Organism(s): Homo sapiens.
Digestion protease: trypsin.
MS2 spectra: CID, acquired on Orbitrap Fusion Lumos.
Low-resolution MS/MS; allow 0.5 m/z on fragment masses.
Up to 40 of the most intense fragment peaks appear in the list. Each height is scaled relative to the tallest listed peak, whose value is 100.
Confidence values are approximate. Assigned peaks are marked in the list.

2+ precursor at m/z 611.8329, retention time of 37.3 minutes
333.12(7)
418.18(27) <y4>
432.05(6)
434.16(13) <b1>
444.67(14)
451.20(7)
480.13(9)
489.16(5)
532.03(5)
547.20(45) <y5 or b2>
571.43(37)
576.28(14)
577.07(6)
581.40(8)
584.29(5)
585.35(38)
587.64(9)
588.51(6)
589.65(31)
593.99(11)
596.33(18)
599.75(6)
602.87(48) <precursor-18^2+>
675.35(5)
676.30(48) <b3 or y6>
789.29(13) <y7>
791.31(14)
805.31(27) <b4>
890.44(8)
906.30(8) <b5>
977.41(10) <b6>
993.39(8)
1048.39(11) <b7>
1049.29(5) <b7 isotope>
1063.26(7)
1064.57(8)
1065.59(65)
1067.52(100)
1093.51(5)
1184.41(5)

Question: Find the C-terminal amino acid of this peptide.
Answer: R, that is, arginine.

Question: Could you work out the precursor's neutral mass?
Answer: 1221.651 Da, calculated as (m/z − 1.00728) × 2.

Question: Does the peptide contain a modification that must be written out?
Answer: Yes, the peptide bears a TMTpro tag on the N-terminus.

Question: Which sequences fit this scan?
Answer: (tmtpro)-ELEETAAR
Reliability: confident, 99%
Other contenders: -

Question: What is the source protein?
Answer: Titin (TTN, Q8WZ42), residues 25674 to 25681 (shared; other genes: 1).

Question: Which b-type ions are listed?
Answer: b1, b4, b5, b6 and b7.

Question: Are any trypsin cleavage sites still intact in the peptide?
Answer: Zero missed sites.

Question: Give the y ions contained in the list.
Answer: y4 and y7.